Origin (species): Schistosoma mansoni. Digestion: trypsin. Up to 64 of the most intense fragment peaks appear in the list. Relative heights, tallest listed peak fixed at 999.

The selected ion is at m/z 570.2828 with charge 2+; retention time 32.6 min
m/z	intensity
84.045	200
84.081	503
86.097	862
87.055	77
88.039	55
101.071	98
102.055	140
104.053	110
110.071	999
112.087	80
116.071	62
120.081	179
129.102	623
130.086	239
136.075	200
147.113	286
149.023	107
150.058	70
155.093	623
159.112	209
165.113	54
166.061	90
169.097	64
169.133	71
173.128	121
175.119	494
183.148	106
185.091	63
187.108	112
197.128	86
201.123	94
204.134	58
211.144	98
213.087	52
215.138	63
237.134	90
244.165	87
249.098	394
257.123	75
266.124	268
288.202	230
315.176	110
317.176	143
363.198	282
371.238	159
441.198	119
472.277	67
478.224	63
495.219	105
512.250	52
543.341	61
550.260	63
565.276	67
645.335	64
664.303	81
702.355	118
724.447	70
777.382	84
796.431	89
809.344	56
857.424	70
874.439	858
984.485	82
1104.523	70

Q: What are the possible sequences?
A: HQPLWDSTR
Chance of being right: 99%

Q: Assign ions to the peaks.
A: 175.119 y1, 363.198 y3, 478.224 y4, 664.303 y5, 874.439 y7, 266.124 b2, 984.485 y8-H2O, 249.098 b2-NH3, 512.250 int PLWD, 84.045 immonium Q-NH3, 86.097 immonium L/I, 88.039 immonium D, 101.071 immonium Q, 110.071 immonium H, 112.087 immonium R-NH3

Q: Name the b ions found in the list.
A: b2.

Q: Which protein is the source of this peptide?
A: 1-phosphatidylinositol-5-phosphate 4-kinase (A0A5K4FBY6), residues 108 to 116; it is shared, with other genes numbering 7.

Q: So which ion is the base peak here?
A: Ion: immonium H. m/z: 110.071. Corresponds to the immonium ion of histidine.